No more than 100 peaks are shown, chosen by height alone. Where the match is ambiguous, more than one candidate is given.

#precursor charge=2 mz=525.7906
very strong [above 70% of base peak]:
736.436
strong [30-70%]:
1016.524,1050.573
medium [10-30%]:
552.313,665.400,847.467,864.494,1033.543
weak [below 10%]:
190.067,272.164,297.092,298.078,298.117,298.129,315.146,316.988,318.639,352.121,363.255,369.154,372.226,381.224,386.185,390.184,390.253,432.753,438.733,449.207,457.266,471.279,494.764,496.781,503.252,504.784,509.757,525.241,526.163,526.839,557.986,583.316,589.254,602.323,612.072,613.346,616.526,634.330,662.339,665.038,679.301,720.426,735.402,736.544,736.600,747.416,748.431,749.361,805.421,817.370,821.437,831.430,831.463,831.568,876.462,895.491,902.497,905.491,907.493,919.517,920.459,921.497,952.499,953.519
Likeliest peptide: WQAIYK[hydroxyisobutyryl]R
Confidence in the match: fairly high
Calculated mass: 1049.5658 Da
Share of listed intensity explained: 69%
Bonds covered: 6 of 6
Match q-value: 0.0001
Residues the ladder does not order: none
Annotation:
552.313  y3
665.400  y4
736.436  y5
864.494  y6
432.753  y6++
315.146  b2
386.185  b3
662.339  b5
876.462  b6
438.733  b6++
372.226  y2-NH3
847.467  y6-NH3
298.117  b2-NH3
369.154  b3-NH3
1050.573  p

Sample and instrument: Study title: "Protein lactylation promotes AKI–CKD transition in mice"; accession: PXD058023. Sample organism: Mus musculus. Recorded for this sample: material: kidney. Protease used: trypsin. The experiment used timsTOF Pro as its mass spectrometer. Note that fragments of known charge are reported as if singly charged.